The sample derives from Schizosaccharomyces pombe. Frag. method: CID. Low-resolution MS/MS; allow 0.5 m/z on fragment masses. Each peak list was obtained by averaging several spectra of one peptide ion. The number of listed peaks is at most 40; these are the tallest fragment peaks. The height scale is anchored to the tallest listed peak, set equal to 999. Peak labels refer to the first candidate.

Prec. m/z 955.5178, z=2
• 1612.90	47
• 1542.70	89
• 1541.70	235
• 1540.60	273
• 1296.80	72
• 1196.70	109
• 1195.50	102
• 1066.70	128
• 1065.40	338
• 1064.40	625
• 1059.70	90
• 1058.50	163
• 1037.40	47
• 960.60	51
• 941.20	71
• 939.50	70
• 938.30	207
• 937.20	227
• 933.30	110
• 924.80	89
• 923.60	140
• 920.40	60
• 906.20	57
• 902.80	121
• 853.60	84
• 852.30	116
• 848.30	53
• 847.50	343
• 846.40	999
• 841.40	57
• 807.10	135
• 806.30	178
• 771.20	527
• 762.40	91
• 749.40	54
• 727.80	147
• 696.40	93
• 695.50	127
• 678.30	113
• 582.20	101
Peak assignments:
y(6): 678.30
y(7): 749.40
y(8): 846.40
y(10): 1058.50
y(11): 1195.50
y(12): 1296.80
y(14): 1540.60
y(14)(2+): 771.20
y(15)(2+): 806.30
y(18)(2+): 920.40
b(9): 852.30
b(11): 1064.40
b(10)-H2O: 933.30
y(8)+i: 847.50
y(10)+i: 1059.70
b(11)+i: 1065.40
y(14)+i: 1541.70
Peptide: AGAVAPFTHVIPAGPVYSR
Estimated probability: 0.99
Monoisotopic mass: 1909.0210 Da; Share of listed intensity explained: 65%; Residues the ladder does not order: G2-V4, P6-F7, V10-I11, G14-R19